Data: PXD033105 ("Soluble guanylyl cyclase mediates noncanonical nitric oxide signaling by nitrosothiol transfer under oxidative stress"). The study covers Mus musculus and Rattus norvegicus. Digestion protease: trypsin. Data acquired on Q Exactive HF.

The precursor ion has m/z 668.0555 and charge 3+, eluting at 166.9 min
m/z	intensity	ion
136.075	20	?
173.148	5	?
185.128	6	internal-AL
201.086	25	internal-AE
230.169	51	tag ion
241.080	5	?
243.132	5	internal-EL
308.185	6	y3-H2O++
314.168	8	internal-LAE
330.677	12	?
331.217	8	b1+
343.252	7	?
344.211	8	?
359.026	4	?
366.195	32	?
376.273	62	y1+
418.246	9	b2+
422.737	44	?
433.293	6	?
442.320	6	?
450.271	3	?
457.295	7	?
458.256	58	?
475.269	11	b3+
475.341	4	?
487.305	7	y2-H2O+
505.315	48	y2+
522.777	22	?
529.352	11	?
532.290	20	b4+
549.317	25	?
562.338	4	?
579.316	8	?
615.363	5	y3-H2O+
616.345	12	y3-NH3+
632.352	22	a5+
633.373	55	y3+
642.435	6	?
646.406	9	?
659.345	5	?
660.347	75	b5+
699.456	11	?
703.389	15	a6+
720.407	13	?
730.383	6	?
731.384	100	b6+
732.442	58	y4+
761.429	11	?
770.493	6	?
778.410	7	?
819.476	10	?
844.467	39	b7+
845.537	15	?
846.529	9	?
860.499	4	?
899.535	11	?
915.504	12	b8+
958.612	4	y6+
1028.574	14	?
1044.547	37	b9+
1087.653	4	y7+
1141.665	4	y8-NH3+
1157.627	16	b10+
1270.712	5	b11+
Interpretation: [TMT6plex]-TSGGQALAELIVQEK[TMT6plex] (confidence 0.99)
Modified residues: a TMT 6/10/11-plex tag on the N-terminus and a TMT 6/10/11-plex tag on K15
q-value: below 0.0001
From protein: Myosin-binding protein C, cardiac-type (Mybpc3, P56741)
Residues: 529-543
Precursor neutral mass: 2001.145 Da